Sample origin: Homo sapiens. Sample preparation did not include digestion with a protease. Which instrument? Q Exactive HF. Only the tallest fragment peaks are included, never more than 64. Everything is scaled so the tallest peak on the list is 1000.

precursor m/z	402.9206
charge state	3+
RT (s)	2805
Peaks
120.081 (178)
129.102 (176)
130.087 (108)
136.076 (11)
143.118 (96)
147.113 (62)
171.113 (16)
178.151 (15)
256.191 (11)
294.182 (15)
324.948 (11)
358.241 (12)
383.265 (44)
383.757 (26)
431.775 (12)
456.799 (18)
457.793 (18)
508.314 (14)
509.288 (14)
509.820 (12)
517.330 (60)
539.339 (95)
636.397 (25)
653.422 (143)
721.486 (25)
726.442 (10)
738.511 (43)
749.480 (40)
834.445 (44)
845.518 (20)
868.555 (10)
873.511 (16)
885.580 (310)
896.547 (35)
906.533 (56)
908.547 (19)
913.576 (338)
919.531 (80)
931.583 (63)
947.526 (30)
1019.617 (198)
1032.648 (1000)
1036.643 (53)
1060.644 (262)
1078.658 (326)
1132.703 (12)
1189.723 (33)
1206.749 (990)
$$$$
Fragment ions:
  147.113 y1
  294.182 y2
  1036.643 y8
  171.113 b2
  653.422 b6
  383.757 b7 2+
  913.576 b8
  1060.644 b9
  129.102 y1-H2O
  130.087 y1-NH3
  906.533 y7-NH3
  1019.617 y8-NH3
  1132.703 y9-NH3
  636.397 b6-NH3
  749.480 b7-NH3
  896.547 b8-NH3
  143.118 a2
  885.580 a8
  1032.648 a9
  1206.749 parent
  120.081 immonium F
Proposed peptide: GLIRGRIFFK, very high, 99%
Monoisotopic mass: 1205.7397 Da | Intensity explained: 79% | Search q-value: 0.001 | Protein match: Mitochondrial inner membrane protease subunit 1 (IMMP1L, Q96LU5) | Location: 135-144 | Observed mass: 1205.740 Da | Residues the ladder does not order: G1-L2, I3-R6